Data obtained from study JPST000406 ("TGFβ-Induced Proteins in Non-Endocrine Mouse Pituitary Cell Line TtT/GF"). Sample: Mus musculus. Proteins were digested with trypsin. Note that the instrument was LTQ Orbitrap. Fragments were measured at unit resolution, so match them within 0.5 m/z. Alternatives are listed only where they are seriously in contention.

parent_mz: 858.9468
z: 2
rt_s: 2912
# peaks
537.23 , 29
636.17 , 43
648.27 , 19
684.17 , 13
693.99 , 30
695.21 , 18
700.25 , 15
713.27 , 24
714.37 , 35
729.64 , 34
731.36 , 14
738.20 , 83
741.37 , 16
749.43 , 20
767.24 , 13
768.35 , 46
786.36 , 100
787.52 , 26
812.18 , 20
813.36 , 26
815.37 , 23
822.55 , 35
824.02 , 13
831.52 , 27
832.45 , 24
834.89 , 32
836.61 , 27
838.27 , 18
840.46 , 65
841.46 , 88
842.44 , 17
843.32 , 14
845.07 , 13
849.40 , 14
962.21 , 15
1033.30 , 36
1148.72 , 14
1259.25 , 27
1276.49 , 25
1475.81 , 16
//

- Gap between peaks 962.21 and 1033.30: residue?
  The spacing of 71.09 matches alanine (A), whose residue mass is 71.04.

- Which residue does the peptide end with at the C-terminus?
  Residue: lysine (K).

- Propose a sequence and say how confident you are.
  1. LQAQQDAVNIVC[Carbamidomethyl]HSK[Label:13C(6)] (confidence 0.99)

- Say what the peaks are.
  y4 = 537.23, y5 = 636.17, y6 = 749.43, y8 = 962.21, y9 = 1033.30, y11 = 1276.49, y13 = 1475.81, b6 = 684.17, y6-H2O = 731.36, y13^2 or b7-NH3 = 738.20

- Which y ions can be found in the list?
  y4, y5, y6, y8, y9, y11 and y13.

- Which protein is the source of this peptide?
  26S proteasome non-ATPase regulatory subunit 4 (Psmd4, O35226), residues 26 to 40.

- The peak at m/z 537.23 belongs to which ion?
  m/z 537.23 is assigned as y4, that is, the last 4 residues (CHSK), charge 1+.

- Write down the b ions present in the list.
  b6.